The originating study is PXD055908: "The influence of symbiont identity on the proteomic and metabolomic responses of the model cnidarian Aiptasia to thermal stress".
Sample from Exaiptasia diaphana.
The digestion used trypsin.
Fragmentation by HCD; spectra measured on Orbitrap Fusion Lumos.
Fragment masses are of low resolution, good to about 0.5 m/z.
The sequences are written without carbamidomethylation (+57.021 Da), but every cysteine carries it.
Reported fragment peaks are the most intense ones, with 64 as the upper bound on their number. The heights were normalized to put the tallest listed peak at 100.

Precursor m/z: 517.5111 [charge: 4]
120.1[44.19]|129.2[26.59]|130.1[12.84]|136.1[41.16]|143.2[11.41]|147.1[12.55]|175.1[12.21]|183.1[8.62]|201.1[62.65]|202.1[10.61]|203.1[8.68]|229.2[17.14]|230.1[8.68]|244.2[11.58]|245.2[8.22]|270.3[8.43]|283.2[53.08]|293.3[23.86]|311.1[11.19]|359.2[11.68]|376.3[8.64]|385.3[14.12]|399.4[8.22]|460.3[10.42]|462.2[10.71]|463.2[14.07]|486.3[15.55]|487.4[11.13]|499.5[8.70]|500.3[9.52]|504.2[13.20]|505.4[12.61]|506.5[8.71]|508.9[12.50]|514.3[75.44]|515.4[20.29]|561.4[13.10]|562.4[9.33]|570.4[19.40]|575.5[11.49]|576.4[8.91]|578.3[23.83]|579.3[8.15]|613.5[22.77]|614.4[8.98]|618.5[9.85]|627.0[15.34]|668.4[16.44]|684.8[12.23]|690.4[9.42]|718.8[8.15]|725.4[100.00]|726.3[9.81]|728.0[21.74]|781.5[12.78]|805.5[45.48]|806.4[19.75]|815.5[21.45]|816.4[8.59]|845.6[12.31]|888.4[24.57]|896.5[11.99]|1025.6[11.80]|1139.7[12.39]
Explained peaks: 147.1 y1+ +K, 376.3 y3+ +TK, 505.4 y4+ +E, 668.4 y5+ +Y, 781.5 y6+ +L, 896.5 y7+ +D, 1025.6 y8+ +E, 1139.7 y9+ +N, 570.4 y9++, 627.0 y10++ +L, 728.0 y12++ +SD, 270.3 b2+ +LR, 385.3 b3+ +D, 514.3 b4+ +E, 613.5 b5+ +V, 815.5 b7+ +SD, 129.2 y1-H2O+, 136.1 imm(Y), 515.4 b4+ iso1, 614.4 b5+ iso1, 816.4 b7+ iso1
Peptide matches:
1) LRDEVSDLNEDLYETKK [99%]
Formula: C88H143N23O34
Monoisotopic mass: 2066.0168 Da
Share of listed intensity explained: 35%
Bond coverage: 13 of 16
Source protein: Uncharacterized protein (A0A913XQA7)
Precursor neutral mass: 2066.015 Da
Stretches of unproven order: L1-R2, S6-D7, T15-K16